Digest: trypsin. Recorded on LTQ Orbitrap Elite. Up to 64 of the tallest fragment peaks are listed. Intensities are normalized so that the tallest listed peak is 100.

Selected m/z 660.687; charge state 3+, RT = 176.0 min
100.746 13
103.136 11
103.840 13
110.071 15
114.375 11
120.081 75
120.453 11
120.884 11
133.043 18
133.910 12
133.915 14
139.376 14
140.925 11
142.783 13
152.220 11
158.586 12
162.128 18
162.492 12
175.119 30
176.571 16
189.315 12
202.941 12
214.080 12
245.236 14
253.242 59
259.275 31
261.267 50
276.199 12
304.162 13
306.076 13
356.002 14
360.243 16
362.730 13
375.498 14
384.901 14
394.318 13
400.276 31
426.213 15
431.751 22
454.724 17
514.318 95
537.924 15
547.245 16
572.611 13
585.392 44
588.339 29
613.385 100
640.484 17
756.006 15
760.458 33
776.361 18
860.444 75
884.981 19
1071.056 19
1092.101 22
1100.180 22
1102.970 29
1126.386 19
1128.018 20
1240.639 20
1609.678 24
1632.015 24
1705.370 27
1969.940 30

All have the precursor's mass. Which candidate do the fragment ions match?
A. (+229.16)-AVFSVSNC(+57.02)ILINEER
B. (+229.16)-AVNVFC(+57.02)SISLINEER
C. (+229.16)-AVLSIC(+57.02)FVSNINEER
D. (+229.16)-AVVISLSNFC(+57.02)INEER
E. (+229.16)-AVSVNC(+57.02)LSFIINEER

Answer: B, (+229.16)-AVNVFC(+57.02)SISLINEER. The counts of b and y ions that match are 4 for A, 8 for B, 4 for C, 4 for D and 5 for E.

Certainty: confident, 99%
Assigned peaks: 120.081 immonium F, 133.043 immonium C(cam), 175.119 y1, 304.162 y2, 400.276 b2, 514.318 b3, 547.245 y4, 585.392 a4, 613.385 b4, 760.458 b5, 860.444 y7